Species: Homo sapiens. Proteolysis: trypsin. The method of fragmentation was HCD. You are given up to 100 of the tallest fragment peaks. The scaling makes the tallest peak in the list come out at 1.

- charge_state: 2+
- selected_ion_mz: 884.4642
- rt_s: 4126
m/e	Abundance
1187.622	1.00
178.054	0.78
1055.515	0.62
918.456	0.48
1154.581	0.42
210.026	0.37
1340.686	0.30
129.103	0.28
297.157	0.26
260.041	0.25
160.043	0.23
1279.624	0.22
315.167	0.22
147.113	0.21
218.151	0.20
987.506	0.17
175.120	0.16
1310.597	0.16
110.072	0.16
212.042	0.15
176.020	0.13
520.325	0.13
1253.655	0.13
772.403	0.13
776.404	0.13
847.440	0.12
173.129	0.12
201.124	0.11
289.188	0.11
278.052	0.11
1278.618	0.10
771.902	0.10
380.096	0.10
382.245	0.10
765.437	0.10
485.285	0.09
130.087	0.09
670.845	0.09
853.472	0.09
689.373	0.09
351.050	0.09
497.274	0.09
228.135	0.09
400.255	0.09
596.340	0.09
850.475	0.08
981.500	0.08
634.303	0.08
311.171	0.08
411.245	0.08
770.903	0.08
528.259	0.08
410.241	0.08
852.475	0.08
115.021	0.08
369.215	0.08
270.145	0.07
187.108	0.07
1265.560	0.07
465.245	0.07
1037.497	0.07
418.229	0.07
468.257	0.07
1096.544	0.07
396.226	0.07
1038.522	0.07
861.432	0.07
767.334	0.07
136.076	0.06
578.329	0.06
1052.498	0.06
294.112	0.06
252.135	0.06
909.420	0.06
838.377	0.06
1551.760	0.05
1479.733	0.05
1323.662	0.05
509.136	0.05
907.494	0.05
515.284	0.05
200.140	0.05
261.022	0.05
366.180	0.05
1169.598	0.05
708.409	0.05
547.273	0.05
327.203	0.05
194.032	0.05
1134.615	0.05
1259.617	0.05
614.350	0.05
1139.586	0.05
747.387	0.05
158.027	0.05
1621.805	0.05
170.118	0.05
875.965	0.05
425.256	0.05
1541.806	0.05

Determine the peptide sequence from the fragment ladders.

Precursor: m/z 884.4642; charge: 2+; neutral mass: 1766.914 Da.

y series | from C-terminus | start H2O + H+ (19.018):
y1 147.113: +128.095 = K
y2 218.151: +71.038 = A
y3 289.188: +71.037 = A
y4 418.229: +129.041 = E
y5 547.273: +129.044 = E
y6 634.303: +87.030 = S
y7 747.387: +113.084 = L/I
y8 861.432: +114.045 = N
y9 918.456: +57.024 = G
y10 1055.515: +137.059 = H
y11 1154.581: +99.066 = V
y12 1253.655: +99.074 = V
y13 1340.686: +87.031 = S
Intact peptide (MH+) less the final y ion: 427.24 = a gap, left open

b series, read from the N-terminus, beginning at a proton (1.007):
b(n) 228.135: +227.128 = possibly A + R, or L/I + N, or Q + V (order not shown)
b(n) 315.167: +87.032 = S
b(n) 515.284: +200.117 = possibly L/I + S, or T + V (order not shown)
b(n) 614.350: +99.066 = V
b(n) 850.475: +236.125 = possibly H + V (order not shown)
b(n) 907.494: +57.019 = G
b(n) 1134.615: +227.121 = possibly A + R, or L/I + N, or Q + V (order not shown)
b(n) 1479.733: +345.118 = a gap, left open
b(n) 1621.805: +142.072 = maybe A + A
The gap from the last b ion to the whole peptide (MH+, less water) is 128.11, which corresponds to K

Joining the ladders at b 315.167 and y 1340.686: 113.08 = L/I

Combined: [227.128]SLSVVHGNLSEEAAK. These steps give only the mass of each gap. L is written for L/I.

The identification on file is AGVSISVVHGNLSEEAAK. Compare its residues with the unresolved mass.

227.128: AGV, 227.127 by calculation
Its calculated mass is 1766.916 Da, and the precursor gives 1766.914.

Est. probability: 0.99
Interpreted peaks:
mz,ion
147.11,y1
218.15,y2
289.19,y3
418.23,y4
547.27,y5
634.30,y6
747.39,y7
861.43,y8
918.46,y9
1055.52,y10
528.26,y10 2+
1154.58,y11
1253.66,y12
1340.69,y13
670.85,y13 2+
770.90,y15 2+
228.14,b3
315.17,b4
515.28,b6
614.35,b7
850.48,b9
907.49,b10
1134.62,b12
1479.73,b15
1621.81,b17
129.10,y1-H2O
130.09,y1-NH3
201.12,y2-NH3
1037.50,y10-H2O
1323.66,y13-NH3
297.16,b4-H2O
410.24,b5-H2O
497.27,b6-H2O
596.34,b7-H2O
200.14,a3
875.97,precursor-NH3 2+
110.07,Imm-H